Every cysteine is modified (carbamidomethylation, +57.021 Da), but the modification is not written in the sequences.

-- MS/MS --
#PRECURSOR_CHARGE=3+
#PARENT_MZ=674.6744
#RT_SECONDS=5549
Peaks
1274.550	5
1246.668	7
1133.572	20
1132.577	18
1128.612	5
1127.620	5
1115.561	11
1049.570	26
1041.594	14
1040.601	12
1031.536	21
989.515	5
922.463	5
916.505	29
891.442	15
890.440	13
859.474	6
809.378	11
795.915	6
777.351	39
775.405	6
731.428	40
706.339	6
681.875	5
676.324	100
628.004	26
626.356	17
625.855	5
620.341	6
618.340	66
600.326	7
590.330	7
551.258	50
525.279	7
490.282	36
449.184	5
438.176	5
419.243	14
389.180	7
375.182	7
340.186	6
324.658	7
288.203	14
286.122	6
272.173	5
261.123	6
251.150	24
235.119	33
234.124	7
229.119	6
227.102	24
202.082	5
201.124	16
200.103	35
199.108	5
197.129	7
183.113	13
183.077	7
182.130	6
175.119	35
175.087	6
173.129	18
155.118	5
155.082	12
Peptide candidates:
#1 IHNAN(+0.98)PELTDGQIQAMLR, 55%
#2 IHN(+0.98)ANPELTDGQIQAMLR, 45%
Species: Homo sapiens
Annotation (first sequence): y1 (175.119), int. PE-CO (199.108), int. QA (200.103), int. PE (227.102), b2 (251.150), y2 (288.203), b6++ (324.658), int. PEL (340.186), b7++ (389.180), y3 (419.243), int. HNAN(+0.98) (438.176), y4 (490.282), b5 (551.258), y5 (618.340), y6 (731.428), b7 (777.351), y7 (859.474), b8 (890.440), b8 iso1 (891.442), y8 (916.505), y9 (1031.536), y10-NH3 (1115.561), y10 (1132.577), y10 iso1 (1133.572)

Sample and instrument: The biological material was derived from Homo sapiens. The sample: strain: COLO320. Cleaved with trypsin. The technique used to fragment the peptides was HCD.